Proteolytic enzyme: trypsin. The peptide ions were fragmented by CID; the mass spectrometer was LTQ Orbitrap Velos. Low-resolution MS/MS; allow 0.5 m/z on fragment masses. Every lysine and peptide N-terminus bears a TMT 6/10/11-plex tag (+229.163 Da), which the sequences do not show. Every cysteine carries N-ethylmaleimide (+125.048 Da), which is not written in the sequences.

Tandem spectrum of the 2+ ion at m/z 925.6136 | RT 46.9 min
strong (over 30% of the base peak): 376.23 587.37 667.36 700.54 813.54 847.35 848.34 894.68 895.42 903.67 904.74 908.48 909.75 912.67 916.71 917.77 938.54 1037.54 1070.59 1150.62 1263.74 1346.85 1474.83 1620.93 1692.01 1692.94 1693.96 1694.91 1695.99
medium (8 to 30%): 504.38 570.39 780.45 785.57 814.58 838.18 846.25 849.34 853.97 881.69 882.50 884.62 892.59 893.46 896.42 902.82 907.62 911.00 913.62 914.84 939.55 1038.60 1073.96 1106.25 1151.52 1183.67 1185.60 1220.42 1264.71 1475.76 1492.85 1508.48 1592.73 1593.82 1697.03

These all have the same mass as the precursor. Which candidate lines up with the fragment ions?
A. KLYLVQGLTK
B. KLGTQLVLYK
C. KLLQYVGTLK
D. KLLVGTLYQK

D fits best. Number of matched b and y ions: 6 for A, 6 for B, 9 for C and 17 for D.

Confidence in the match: 0.99
Fragment matches: 376.23 -> y1; 504.38 -> y2; 587.37 -> b1; 667.36 -> y3; 700.54 -> b2; 780.45 -> y4; 785.57 -> a3; 813.54 -> b3; 814.58 -> b3+i; 884.62 -> a4; 894.68 -> b4-H2O; 912.67 -> b4; 913.62 -> b4+i; 916.71 -> parent-H2O^2; 938.54 -> y6; 939.55 -> y6+i; 1037.54 -> y7; 1038.60 -> y7+i; 1070.59 -> b6; 1150.62 -> y8; 1151.52 -> y8+i; 1183.67 -> b7; 1263.74 -> y9; 1264.71 -> y9+i; 1346.85 -> b8; 1474.83 -> b9; 1475.76 -> b9+i